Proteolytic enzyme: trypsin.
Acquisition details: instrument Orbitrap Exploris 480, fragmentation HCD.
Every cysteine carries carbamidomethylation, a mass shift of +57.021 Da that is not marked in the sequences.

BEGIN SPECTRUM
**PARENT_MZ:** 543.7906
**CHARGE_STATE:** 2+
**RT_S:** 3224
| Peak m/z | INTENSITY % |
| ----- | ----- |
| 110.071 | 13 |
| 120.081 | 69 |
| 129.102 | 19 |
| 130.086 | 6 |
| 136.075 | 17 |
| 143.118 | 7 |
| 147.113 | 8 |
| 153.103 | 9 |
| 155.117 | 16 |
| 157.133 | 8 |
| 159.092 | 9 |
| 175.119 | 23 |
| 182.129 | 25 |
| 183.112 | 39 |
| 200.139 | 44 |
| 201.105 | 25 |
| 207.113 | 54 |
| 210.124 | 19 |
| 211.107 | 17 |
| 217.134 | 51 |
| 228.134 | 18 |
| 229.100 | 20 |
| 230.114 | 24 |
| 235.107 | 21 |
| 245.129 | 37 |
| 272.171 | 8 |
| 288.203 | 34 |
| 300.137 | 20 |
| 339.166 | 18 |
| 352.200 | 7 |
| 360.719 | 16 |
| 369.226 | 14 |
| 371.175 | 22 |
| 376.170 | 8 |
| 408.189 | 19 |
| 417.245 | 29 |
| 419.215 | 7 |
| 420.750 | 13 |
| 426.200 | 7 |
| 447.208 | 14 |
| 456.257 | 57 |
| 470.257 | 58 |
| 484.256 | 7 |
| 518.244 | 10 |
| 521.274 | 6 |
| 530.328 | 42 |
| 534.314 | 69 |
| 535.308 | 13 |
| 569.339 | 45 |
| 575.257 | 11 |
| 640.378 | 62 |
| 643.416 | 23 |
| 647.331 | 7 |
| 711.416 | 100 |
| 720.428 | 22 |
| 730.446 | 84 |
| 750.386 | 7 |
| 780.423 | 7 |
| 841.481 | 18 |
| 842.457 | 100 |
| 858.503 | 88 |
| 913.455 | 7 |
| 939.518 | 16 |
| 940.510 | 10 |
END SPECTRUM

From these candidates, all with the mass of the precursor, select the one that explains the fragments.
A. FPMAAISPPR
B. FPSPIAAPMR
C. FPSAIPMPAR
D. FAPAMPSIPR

(A)

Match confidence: secure
Peaks accounted for:
711.416: y(7)
842.457: y(8)
120.081: imm. F
640.378: y(6)
470.257: y(9)^2
456.257: y(4)
217.134: a(2)
569.339: y(5)
245.129: b(2)
175.119: y(1)
371.175: int(PMAA)
300.137: int(PMA)
939.518: y(9)
447.208: b(4)
369.226: y(3)
518.244: b(5)
272.171: y(2)
376.170: b(3)
484.256: int(PMAAI)
352.200: y(3)-17
419.215: a(4)
Another precursor seems to contribute: QVQSLLELR [z=2] - b(2) 228.134, y(2) 288.203, y(3) 417.245, y(4) 530.328, y(5) 643.416, y(6) 730.446, y(7) 858.503